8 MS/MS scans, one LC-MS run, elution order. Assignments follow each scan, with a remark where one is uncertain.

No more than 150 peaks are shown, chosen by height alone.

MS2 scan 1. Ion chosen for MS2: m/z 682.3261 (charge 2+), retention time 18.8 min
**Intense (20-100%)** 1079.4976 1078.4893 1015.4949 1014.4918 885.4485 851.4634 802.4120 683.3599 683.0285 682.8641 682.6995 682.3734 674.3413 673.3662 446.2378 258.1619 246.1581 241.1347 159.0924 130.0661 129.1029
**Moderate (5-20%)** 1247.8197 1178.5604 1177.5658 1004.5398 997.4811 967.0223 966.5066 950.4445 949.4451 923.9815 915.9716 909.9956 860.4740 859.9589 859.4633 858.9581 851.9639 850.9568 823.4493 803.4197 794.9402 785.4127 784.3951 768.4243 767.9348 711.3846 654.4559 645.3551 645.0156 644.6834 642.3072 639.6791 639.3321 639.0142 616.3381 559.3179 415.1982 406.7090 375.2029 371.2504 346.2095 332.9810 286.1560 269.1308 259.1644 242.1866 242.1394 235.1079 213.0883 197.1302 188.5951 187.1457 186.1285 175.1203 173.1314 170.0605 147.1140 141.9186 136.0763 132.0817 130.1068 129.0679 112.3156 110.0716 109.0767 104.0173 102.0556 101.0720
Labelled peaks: 102.06 = imm(E), 159.09 = imm(W), 175.12 = y1, 246.16 = y2, 258.16 = a2, 259.16 = a2 isotope, 286.16 = b2, 375.20 = y3, 415.20 = b3, 446.24 = y4, 559.32 = y5, 673.37 = y6, 784.40 = y7-H2O, 802.41 = y7, 803.42 = y7 isotope, 885.45 = y8-CH4SO, 949.45 = y8, 950.44 = y8 isotope, 1014.49 = y9-CH4SO, 1015.49 = y9-CH4SO isotope, 1078.49 = y9, 1079.50 = y9 isotope, 1177.57 = y10, 1178.56 = y10 isotope
Sequences that fit:
  WVEM[Oxidation]ENLAEAR | 99%
PTMs: oxidation on M4; Molecular formula: C58H90N16O20S; Calculated monoisotopic mass: 1362.6238 Da; Precursor neutral mass: 1362.638 Da

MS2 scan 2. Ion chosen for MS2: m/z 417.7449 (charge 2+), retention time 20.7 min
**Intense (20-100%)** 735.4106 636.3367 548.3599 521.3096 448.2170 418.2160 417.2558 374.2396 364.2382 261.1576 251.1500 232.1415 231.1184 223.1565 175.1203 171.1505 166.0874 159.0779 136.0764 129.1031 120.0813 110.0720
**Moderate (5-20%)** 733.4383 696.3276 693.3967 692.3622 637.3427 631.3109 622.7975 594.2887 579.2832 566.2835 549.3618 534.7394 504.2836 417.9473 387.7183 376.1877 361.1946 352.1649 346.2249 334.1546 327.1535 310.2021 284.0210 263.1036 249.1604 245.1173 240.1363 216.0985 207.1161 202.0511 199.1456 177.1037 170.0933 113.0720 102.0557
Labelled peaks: 120.08 = imm(F), 129.10 = y1-H2O, 171.15 = a2, 199.15 = b2, 261.16 = y2, 374.24 = y3, 376.19 = int. DFL, 504.28 = y4-NH3, 521.31 = y4, 636.34 = y5, 637.34 = y5 isotope, 735.41 = y6
Sequences that fit:
  VVDFLNK | 99%
PTMs: none; Molecular formula: C39H63N9O11; Calculated monoisotopic mass: 833.4647 Da; Precursor neutral mass: 833.475 Da

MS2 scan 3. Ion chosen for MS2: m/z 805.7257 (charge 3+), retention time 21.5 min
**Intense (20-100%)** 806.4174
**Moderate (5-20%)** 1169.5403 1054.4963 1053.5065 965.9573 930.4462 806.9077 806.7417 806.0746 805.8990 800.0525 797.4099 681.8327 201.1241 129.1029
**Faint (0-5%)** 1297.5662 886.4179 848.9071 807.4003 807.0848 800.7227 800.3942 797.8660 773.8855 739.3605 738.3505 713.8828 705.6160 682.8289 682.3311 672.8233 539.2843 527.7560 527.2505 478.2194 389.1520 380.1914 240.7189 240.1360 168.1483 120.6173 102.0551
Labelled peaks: 102.06 = a1, 201.12 = a2, 527.25 = y9++, 527.76 = y9++ isotope, 539.28 = b5-H2O, 672.82 = b12-H2O++, 681.83 = b12++, 682.33 = b12++ isotope, 682.83 = b12++ 2nd isotope, 738.35 = y6, 739.36 = y6 isotope, 800.05 = precursor-NH3+++, 800.39 = precursor-NH3+++ isotope, 800.72 = precursor-NH3+++ 2nd isotope, 1053.51 = y9
Sequences that fit:
  EVEKAYAEAKQDPAFTEEFGR | 60%
Precursor neutral mass: 2414.155 Da

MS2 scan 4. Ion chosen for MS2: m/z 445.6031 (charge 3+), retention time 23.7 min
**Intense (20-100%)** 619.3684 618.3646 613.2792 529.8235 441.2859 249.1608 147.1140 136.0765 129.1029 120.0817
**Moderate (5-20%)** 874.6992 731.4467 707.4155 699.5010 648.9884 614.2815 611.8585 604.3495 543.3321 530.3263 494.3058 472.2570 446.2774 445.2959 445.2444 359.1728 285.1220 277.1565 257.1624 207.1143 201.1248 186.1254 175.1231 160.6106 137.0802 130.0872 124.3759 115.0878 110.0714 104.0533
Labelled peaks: 120.08 = imm(F), 129.10 = y1-H2O, 130.09 = y1-NH3, 136.08 = imm(Y), 137.08 = imm(Y) isotope, 147.11 = y1, 186.13 = int. GK, 249.16 = a2, 257.16 = int. AGK, 277.16 = b2, 359.17 = int. PGGF, 446.28 = y4-H2O, 472.26 = int. PGGFI, 494.31 = y10++, 529.82 = y11++, 530.33 = y11++ isotope, 604.35 = b6, 618.36 = y6, 619.37 = y6 isotope, 731.45 = y7
Sequences that fit:
  LYAAGKIPGGFIK | 90%
PTMs: none; Molecular formula: C65H103N15O15; Calculated monoisotopic mass: 1333.7758 Da; Precursor neutral mass: 1333.787 Da

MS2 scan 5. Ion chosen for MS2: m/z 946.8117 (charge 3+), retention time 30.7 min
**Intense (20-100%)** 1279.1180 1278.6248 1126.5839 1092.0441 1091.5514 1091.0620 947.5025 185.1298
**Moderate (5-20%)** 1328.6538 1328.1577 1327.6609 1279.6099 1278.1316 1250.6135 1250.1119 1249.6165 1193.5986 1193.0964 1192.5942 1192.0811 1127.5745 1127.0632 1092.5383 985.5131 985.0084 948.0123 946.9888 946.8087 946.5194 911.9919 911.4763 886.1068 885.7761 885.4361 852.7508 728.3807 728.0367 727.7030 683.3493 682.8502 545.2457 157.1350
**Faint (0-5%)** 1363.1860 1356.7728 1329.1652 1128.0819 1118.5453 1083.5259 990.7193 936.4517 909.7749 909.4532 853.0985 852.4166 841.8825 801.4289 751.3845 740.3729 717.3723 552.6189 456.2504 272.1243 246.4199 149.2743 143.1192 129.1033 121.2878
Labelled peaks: 157.14 = a2, 185.13 = b2, 456.25 = b5, 682.85 = y12++, 683.35 = y12++ isotope, 740.37 = y13++, 852.42 = b9-H2O, 911.48 = y16++, 985.01 = y17++, 985.51 = y17++ isotope, 1091.06 = y19++, 1118.55 = b11, 1126.58 = y20++, 1192.08 = y21++, 1249.62 = y22++, 1250.11 = y22++ isotope, 1250.61 = y22++ 2nd isotope, 1278.13 = y23++, 1278.62 = y23++ isotope, 1279.12 = y23++ 2nd isotope, 1279.61 = y23++ 3rd isotope, 1327.66 = y24++, 1328.16 = y24++ isotope, 1328.65 = y24++ 2nd isotope, 1329.17 = y24++ 3rd isotope, 1363.19 = y25++
Sequences that fit:
  IAVGDMAPDFTLKDNRGNMVNLAGYR | 90%
PTMs: none; Molecular formula: C122H196N36O38S2; Calculated monoisotopic mass: 2837.3953 Da; Precursor neutral mass: 2837.413 Da

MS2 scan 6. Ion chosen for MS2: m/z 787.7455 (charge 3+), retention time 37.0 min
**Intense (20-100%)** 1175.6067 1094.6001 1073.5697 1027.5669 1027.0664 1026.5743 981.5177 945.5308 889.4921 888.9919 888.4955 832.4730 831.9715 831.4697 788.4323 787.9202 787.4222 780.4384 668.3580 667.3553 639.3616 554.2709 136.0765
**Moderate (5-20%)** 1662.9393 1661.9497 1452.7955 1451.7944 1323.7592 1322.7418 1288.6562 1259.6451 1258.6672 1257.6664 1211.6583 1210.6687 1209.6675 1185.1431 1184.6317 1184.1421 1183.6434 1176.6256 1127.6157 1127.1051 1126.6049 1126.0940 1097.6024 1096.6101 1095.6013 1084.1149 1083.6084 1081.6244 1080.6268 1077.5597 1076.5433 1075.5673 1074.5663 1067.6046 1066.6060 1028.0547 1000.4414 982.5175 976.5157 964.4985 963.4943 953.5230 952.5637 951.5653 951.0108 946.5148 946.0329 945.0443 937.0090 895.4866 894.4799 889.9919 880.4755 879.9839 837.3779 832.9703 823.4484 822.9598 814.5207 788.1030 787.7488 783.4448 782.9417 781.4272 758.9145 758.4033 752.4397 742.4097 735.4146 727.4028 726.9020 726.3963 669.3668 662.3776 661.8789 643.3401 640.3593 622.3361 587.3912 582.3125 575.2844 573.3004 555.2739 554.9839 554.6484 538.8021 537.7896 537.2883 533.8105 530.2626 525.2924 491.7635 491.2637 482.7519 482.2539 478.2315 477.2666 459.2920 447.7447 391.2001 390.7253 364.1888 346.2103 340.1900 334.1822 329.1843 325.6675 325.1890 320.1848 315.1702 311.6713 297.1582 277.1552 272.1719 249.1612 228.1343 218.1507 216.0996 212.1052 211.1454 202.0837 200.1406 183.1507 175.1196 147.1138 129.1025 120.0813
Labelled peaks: 120.08 = imm(F), 175.12 = y1, 200.14 = b2, 272.17 = y2, 530.26 = y4, 537.29 = y9++, 537.79 = y9++ isotope, 643.34 = y5, 742.41 = y6, 787.75 = precursor+++, 976.52 = y8, 1073.57 = y9, 1074.57 = y9 isotope, 1075.57 = y9 2nd isotope, 1288.66 = b12
Sequences that fit:
  AKTQGELNFGELPSFVLEEPR | 90%
PTMs: none; Molecular formula: C106H165N27O34; Calculated monoisotopic mass: 2360.2012 Da; Precursor neutral mass: 2360.215 Da
Likely co-fragmented peptide: GREPNIINSLYLNPLELEEHNLKLQAK (4+), giving 147.11 = y1, 218.15 = y2, 346.21 = y3, 459.29 = y4, 554.27 = b5, 587.39 = y5, 667.36 = b6, 780.44 = b7, 814.52 = y7, 894.48 = b8, 981.52 = b9, 1080.63 = y9, 1094.60 = b10, 1209.67 = y10, 1257.67 = b11, 1322.74 = y11, 1451.79 = y12

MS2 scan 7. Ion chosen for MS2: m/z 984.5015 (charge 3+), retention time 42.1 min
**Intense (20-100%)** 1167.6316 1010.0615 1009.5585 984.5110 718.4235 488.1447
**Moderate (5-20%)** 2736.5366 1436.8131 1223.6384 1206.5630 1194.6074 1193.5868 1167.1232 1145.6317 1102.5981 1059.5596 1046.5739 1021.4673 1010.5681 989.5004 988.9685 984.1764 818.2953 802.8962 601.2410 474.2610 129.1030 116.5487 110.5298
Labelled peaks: 488.14 = b5-H2O, 718.42 = y6, 1009.56 = y17++, 1010.06 = y17++ isotope, 1010.57 = y17++ 2nd isotope, 1046.57 = y9, 1102.60 = y19++, 1145.63 = y10, 1167.12 = y20++, 1167.63 = y20++ isotope, 1436.81 = y12
Sequences that fit:
  EGGM[Oxidation]DIESVPEELIYKVNVDPIYGLR | 90%
PTMs: oxidation on M4; Molecular formula: C131H207N31O44S; Calculated monoisotopic mass: 2950.4634 Da; Precursor neutral mass: 2950.483 Da

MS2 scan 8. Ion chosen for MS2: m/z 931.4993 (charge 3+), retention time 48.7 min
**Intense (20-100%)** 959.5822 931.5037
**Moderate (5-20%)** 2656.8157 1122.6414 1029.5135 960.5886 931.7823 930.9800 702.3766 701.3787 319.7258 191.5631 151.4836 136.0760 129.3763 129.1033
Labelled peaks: 136.08 = imm(Y), 959.58 = y8, 960.59 = y8 isotope, 1029.51 = b8, 1122.64 = y9
Sequences that fit:
  SDWELERLKEAAEIYPQLLVYAR | 60%
Precursor neutral mass: 2791.476 Da

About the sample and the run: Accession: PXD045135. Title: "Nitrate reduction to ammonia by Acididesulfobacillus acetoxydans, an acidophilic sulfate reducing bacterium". Sample from Acididesulfobacillus acetoxydans. Protease: trypsin. Instrument: Orbitrap Exploris 480, HCD.